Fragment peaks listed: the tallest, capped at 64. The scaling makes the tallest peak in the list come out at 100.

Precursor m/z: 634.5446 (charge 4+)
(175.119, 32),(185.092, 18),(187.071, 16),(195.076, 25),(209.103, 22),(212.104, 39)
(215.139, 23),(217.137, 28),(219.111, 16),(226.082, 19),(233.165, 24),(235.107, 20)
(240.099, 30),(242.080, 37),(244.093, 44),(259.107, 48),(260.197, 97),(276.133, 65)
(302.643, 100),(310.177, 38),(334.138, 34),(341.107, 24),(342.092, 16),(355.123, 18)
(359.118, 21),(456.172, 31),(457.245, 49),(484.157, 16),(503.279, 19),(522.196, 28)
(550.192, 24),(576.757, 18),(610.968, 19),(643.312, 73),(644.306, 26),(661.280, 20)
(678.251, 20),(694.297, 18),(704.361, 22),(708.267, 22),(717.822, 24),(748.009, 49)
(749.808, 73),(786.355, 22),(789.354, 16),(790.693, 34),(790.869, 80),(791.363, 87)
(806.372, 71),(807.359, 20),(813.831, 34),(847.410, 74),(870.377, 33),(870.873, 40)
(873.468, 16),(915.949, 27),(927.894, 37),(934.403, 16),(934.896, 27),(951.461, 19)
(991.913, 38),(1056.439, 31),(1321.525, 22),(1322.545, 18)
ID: FQQDDAHIFC(cam)REDQIENEIK
Confidence in the match: 0.90
Other candidates: none close
Formula: C108H163N31O38S; Monoisotopic mass: 2534.1496 Da; Intensity explained: 22%; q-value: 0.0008; Organism: Echinococcus multilocularis; Residues whose order the peaks leave open: F1-Q2, Q3-D5, F9-D13, Q14-E16, N17-E18, I19-K20
Peak annotations:
b2-NH3 259.11
y2 260.20
b2 276.13
internal QDD 359.12
y4 503.28
y14³⁺ 610.97
y12²⁺ 790.87
y13²⁺ 847.41
y7 873.47
y14²⁺ 915.95
y15²⁺ 951.46

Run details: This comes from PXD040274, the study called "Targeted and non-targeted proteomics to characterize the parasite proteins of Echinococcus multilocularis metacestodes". The sample under study is from Echinococcus multilocularis. Sample details: material: metacestode vesicle tissue; method: nanoLC C18, Q Exactive, data-dependent label-free. Proteins were cut into peptides with trypsin. For these spectra the fragmentation method was HCD.